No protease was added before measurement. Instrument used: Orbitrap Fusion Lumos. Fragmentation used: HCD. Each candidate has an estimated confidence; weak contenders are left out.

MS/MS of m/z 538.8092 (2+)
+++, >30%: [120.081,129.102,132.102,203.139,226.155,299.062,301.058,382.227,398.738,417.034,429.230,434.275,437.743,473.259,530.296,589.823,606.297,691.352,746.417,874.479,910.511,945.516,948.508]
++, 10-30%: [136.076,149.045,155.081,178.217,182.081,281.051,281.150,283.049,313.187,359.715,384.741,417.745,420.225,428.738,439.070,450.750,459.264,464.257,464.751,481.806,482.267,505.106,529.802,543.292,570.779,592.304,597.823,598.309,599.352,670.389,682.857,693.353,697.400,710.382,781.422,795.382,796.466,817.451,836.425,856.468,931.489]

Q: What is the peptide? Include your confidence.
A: KPKSGTFQAL
Posterior probability: 99%
Also possible: none close

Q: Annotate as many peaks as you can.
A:
* 120.081 = immonium F
* 132.102 = y1
* 203.139 = y2
* 226.155 = b2
* 313.187 = y3-H2O
* 428.738 = b8-H2O^2
* 429.230 = b8-NH3^2
* 437.743 = b8^2
* 464.257 = b9-H2O^2
* 464.751 = b9-NH3^2
* 473.259 = b9^2
* 529.802 = parent-H2O^2
* 530.296 = parent-NH3^2
* 599.352 = b6
* 746.417 = b7
* 856.468 = b8-H2O
* 874.479 = b8
* 931.489 = y9-NH3
* 945.516 = b9
* 948.508 = y9

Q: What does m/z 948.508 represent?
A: The ion y9 gives the peak at m/z 948.508; it corresponds to the last 9 residues (PKSGTFQAL), charge 1+.

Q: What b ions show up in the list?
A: b2, b6, b7, b8 and b9.